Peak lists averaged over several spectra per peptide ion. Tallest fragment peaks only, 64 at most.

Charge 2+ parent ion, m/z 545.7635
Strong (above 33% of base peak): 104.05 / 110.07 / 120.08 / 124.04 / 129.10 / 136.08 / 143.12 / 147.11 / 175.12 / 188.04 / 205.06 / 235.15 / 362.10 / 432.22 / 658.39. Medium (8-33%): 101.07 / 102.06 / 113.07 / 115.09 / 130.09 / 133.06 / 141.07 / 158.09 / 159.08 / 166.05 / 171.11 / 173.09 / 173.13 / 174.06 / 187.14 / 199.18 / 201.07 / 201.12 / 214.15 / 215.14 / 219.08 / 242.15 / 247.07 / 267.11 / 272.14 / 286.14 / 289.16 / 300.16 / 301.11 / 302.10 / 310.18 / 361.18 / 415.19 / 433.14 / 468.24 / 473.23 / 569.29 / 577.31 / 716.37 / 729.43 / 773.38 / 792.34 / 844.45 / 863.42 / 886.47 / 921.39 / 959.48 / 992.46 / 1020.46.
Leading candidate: MDDALLAGER (99%)
Mods: none
Backbone bonds with an ion: 7 of 9
Species: Escherichia coli
Fragment assignments:
102.06 imm. E
104.05 imm. M
158.09 y1-17
175.12 y1
219.08 a2
242.15 int. LAG
247.07 b2
300.16 int. DAL
302.10 int. DDA
361.18 y3
362.10 b3
415.19 int. DDAL
432.22 y4
433.14 b4
658.39 y6
729.43 y7
844.45 y8
959.48 y9

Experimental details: This one is from Escherichia coli. Peptide fragmentation: HCD.